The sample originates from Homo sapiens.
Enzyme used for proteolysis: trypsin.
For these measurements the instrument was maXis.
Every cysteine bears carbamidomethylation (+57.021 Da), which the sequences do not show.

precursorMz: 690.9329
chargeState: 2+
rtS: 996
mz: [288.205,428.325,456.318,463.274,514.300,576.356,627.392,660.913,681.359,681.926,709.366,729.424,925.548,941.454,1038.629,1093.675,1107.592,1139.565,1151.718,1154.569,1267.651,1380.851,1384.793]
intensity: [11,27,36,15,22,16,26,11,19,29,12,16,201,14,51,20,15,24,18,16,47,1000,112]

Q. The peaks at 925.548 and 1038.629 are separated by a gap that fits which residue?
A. The gap is 113.081, which matches leucine or isoleucine (L/I), residue mass 113.084.

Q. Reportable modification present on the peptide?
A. None to report.

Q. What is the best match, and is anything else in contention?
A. KTLLPVSKPEIR (confidence 99%)

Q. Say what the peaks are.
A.
1380.851 → p
925.548 → y8
1038.629 → y9
456.318 → b4
681.926 → p-H2O++
428.325 → a4
514.300 → y4
1093.675 → b10
1151.718 → y10
729.424 → y6
576.356 → y10++
463.274 → y8++
288.205 → y2

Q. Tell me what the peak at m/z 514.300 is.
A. It is y4 at m/z 514.300: the last 4 residues (PEIR), charge 1+.

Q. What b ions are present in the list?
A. b4 and b10.